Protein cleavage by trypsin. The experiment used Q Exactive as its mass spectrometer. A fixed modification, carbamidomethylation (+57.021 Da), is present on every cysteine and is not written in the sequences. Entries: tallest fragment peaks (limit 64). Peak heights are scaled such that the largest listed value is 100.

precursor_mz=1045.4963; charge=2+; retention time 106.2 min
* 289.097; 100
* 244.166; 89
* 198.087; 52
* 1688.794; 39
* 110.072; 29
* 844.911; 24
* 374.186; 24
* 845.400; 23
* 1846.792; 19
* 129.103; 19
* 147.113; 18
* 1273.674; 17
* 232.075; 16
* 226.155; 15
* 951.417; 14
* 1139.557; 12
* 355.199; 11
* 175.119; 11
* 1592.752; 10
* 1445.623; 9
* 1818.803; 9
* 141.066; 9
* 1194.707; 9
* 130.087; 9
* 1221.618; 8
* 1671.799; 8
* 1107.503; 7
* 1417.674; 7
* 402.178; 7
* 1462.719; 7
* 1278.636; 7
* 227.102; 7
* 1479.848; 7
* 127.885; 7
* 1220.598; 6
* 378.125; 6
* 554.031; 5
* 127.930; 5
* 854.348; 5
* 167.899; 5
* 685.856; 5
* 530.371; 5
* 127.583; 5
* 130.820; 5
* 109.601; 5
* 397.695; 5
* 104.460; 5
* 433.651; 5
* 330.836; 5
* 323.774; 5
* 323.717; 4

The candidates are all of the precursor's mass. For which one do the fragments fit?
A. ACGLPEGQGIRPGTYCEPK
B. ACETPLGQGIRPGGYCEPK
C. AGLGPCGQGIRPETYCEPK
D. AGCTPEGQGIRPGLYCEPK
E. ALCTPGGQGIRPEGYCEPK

Answer: A
The b and y ion matches total 13 for A, 4 for B, 3 for C, 4 for D and 3 for E.

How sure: 0.99
Peaks accounted for: y1-H2O+ at 129.103, y1-NH3+ at 130.087, y1+ at 147.113, y2-H2O+ at 226.155, PE internal at 227.102, b2+ at 232.075, y2+ at 244.166, b3+ at 289.097, y3-H2O+ at 355.199, a4+ at 374.186, b4+ at 402.178, y15++ at 844.911, y8+ at 951.417, y9+ at 1107.503, b11+ at 1139.557, y10+ at 1220.598, y13+ at 1462.719, y15-NH3+ at 1671.799, y15+ at 1688.794, b17+ at 1846.792